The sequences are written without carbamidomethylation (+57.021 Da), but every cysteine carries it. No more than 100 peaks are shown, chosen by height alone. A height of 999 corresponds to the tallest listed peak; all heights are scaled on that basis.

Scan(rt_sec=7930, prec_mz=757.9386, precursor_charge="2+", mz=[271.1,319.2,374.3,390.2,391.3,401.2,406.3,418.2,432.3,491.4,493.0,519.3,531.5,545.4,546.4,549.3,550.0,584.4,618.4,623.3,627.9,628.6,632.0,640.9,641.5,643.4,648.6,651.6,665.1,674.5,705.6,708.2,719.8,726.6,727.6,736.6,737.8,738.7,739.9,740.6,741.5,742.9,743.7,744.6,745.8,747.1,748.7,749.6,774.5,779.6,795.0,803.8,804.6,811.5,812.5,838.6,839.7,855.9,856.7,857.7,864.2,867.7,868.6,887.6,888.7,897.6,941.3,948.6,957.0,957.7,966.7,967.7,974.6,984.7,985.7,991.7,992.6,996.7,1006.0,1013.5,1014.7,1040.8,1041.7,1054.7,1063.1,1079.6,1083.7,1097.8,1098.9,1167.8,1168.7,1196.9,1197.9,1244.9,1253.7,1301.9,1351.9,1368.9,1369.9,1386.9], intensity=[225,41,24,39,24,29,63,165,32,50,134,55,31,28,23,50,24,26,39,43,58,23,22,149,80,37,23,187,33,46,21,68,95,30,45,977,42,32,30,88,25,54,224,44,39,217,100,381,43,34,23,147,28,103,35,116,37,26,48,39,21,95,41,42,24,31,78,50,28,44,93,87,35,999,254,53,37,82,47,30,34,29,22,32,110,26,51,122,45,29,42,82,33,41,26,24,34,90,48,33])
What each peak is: 984.7: y9, 985.7: y9 13C, 271.1: b3, 651.6: y12++, 418.2: b4, 493.0: y9++, 1097.8: y10, 966.7: y9-H2O, 1368.9: b13, 996.7: b9, 1196.9: b11, 519.3: y5, 1083.7: b10, 1369.9: b13 13C, 1098.9: y10 13C, 774.5: y7, 887.6: y8, 319.2: y3, 1244.9: y11, 618.4: y6, 390.2: a4, 1351.9: b13-NH3, 1197.9: b11 13C, 432.3: y4, 897.6: b8, 1079.6: y10-H2O, 1253.7: b12, 888.7: y8 13C, 1301.9: y12
Proposed peptides:
  [Carbamyl]-GIGFIPLRVSLGDK (confidence 90%)
Precursor mass error: +0.6 ppm
Intensity explained: 38%
Backbone bonds with an ion: 12 of 13
From protein: DegV domain-containing protein YitS (yitS, P70945)

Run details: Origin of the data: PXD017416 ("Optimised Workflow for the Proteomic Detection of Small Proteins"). The sample under study is from Bacillus subtilis subsp. subtilis str. 168. Sample details: strain: 168 trp+; material: cells; extract: Lys-C digest; method: LTQ Orbitrap Elite, CID. Fragmented using CID. Fragment m/z values are accurate only to about 0.5.